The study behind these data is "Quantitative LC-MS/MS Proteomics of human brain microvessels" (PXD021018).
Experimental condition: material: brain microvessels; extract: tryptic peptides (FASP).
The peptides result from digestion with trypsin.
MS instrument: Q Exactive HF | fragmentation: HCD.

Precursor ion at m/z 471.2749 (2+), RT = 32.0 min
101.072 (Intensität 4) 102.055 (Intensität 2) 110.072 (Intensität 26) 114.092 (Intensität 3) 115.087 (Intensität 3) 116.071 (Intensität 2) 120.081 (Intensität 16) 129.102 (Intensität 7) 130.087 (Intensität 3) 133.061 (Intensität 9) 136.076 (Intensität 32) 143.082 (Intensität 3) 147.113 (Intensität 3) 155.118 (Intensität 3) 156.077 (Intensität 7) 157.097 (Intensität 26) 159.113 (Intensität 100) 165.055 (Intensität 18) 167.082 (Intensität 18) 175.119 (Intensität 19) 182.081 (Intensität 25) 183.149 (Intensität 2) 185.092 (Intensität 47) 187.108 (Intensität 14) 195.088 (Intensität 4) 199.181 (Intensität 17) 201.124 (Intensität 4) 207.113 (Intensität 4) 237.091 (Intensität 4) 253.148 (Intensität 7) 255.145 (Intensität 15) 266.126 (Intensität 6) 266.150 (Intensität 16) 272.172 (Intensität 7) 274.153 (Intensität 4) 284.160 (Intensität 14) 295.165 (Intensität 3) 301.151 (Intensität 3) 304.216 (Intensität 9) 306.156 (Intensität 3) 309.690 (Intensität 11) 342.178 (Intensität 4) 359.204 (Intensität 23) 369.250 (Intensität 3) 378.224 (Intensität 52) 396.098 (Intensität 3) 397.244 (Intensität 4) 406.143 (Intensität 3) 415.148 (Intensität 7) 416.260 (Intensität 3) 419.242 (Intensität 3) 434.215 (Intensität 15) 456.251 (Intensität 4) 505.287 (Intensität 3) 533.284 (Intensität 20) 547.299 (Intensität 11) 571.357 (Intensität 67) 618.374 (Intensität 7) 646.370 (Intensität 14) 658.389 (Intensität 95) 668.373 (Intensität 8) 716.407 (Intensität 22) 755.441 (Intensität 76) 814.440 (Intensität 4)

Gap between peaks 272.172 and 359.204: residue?
Difference 87.032, in line with serine (S) (residue mass 87.032).

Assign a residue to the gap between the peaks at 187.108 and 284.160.
The peaks are 97.052 apart, matching proline (P) with residue mass 97.053.

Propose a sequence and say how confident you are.
1. SVPSVLSPR - near certain

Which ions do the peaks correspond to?
157.097 is int(PS-CO), 159.113 is a2, 167.082 is int(PS-H2O), 175.119 is y1, 185.092 is int(PS), 187.108 is b2, 201.124 is int(LS), 255.145 is y2-NH3, 266.150 is b3-H2O, 272.172 is y2, 284.160 is b3, 342.178 is y3-NH3, 359.204 is y3, 378.224 is y7^2, 397.244 is int(PSVL), 419.242 is y8-NH3^2, 571.357 is y5, 658.389 is y6, 755.441 is y7

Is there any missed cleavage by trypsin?
None present.

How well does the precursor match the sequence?
Referenced to the computed m/z of 471.2744, the error is +1.1 ppm.